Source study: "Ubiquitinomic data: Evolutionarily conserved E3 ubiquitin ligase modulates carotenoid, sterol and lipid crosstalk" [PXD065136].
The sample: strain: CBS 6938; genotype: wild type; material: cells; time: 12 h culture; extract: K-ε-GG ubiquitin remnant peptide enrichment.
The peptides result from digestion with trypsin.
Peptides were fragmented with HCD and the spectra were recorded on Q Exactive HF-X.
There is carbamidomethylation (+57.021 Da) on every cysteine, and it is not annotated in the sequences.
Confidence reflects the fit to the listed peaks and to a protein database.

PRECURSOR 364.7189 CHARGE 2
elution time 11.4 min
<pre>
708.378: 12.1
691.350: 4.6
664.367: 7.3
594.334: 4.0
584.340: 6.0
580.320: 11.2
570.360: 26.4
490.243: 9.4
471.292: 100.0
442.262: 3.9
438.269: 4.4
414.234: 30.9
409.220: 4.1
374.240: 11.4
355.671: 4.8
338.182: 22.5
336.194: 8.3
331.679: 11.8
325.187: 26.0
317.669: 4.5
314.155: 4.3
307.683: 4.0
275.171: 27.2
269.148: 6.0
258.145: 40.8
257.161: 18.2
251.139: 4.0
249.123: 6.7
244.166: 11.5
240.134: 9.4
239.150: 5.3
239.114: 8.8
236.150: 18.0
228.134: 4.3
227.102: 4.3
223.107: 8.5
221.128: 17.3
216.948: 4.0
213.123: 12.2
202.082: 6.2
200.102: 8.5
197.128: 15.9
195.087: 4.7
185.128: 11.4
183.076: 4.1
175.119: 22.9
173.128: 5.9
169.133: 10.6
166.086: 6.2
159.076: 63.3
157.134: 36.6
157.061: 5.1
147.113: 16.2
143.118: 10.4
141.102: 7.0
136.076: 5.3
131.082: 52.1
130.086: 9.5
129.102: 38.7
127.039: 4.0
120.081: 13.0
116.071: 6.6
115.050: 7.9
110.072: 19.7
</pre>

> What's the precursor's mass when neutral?
By the relation M = (m/z − 1.00728) × 2, M is 727.423 Da.

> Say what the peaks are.
y(1) at 147.113; y(2) at 275.171; y(3) at 374.240; y(4) at 471.292; y(4)^2 at 236.150; y(5) at 570.360; b(2) at 159.076; b(3) at 258.145; y(1)-H2O at 129.102; y(1)-NH3 at 130.086; y(2)-H2O at 257.161; b(3)-H2O at 240.134; a(2) at 131.082; int(VP-CO) at 169.133; int(VP) at 197.128; int(VQ) at 228.134; int(PVQ) at 325.187

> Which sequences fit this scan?
SAVPVQK (99%)

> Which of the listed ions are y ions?
y1, y2, y3, y4 and y5.

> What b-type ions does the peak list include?
b2 and b3.

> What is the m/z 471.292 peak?
m/z 471.292 = y(4); the last 4 residues (PVQK), charge 1+.